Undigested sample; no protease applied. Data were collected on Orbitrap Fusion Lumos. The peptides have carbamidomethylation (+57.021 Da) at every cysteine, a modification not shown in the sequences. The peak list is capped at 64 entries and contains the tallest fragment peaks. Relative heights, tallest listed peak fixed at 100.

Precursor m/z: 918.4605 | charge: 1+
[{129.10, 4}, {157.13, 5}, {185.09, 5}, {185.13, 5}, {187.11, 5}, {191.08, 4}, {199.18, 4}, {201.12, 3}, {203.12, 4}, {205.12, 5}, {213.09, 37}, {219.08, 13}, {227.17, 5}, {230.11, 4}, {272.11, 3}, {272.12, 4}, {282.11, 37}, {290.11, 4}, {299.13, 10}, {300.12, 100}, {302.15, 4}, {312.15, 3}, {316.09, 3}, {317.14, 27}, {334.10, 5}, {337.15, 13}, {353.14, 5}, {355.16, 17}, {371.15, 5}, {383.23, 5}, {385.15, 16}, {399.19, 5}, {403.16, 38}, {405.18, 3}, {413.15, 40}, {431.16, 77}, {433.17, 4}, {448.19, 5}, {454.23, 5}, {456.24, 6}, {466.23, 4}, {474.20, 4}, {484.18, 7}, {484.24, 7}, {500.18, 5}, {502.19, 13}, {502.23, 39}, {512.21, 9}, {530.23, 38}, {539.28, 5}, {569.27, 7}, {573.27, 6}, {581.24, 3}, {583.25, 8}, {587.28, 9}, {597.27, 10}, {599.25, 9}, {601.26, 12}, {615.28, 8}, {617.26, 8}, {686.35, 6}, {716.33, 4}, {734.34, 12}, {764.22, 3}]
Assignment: ALPDSMVSV
Match confidence: 90%
Modified residues: none; Formula: C39H67N9O14S; Theoretical neutral mass: 917.4528 Da; Bonds covered: 4 of 8; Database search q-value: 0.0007; Measured neutral mass: 917.453 Da; Stretches of unproven order: A1-L2, P3-S5, S8-V9
Peaks accounted for: 157.13 (a2), 185.13 (b2), 187.11 (y2-H2O), 205.12 (y2), 456.24 (a5), 466.23 (b5-H2O), 484.24 (b5), 587.28 (a6), 597.27 (b6-H2O), 615.28 (b6), 716.33 (y7-H2O), 734.34 (y7)